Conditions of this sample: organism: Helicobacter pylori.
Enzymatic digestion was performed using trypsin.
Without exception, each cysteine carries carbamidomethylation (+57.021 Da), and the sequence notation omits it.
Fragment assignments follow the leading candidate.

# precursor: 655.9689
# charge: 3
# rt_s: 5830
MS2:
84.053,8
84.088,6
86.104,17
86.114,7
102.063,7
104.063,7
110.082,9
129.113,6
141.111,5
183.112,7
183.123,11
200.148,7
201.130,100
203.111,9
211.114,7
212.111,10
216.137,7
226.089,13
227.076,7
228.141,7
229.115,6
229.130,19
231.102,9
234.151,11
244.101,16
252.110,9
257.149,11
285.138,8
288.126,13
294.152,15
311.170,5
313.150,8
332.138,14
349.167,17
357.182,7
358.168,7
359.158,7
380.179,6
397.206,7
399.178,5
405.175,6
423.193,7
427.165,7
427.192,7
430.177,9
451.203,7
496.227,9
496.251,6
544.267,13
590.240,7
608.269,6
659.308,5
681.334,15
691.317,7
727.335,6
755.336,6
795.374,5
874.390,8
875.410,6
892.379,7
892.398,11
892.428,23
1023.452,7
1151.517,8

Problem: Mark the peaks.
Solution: 201.13 a2; 211.11 b2-H2O; 216.14 y2-H2O; 229.12 b2; 234.15 y2; 358.17 b3; 359.16 int. TEGA; 380.18 y3-NH3; 397.21 y3; 399.18 int. NHF; 496.23 int. PNHF; 544.27 y4; 681.33 y5; 691.32 y12 2+; 795.37 y6; 874.39 y7-H2O; 875.41 y7-NH3; 892.43 y7; 1023.45 y8; 1151.52 y10

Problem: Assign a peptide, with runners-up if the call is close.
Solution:
- DLENLTEGAMPNHFYSK: high, 99%

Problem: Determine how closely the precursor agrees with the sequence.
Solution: Calculation gives m/z 655.9719, hence an error of -4.6 ppm.

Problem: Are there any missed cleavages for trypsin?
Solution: None present.